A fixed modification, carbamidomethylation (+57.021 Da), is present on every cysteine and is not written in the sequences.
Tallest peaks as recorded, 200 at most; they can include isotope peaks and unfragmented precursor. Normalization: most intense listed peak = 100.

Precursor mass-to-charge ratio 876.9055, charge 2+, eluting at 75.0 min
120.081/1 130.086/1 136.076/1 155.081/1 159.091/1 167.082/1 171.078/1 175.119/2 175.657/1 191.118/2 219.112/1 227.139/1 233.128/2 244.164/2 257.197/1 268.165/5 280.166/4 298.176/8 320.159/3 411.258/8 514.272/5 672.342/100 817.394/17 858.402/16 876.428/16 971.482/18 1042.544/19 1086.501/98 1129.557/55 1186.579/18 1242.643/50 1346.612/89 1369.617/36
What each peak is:
y1 175.119
y6 817.394
y9 1086.501
y11 1346.612
b2 219.112
b3 320.159
a2 191.118
Imm-F 120.081
Imm-Y 136.076
Candidate peptides:
  AFTSPYPGDYANFFR (probable)
Mods: none
Elemental formula: C84H109N19O23
Precursor mass error: +1.2 ppm
Bonds covered: 6 of 14
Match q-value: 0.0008
Taxon: Chlamydomonas reinhardtii
Order taken from the database: A1-F2, P5-Y6, P7-D9, Y10-F14

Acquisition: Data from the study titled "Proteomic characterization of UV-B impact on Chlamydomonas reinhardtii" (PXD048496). The sample derives from Chlamydomonas reinhardtii. Protein cleavage by trypsin. Analysis was carried out on Q Exactive HF.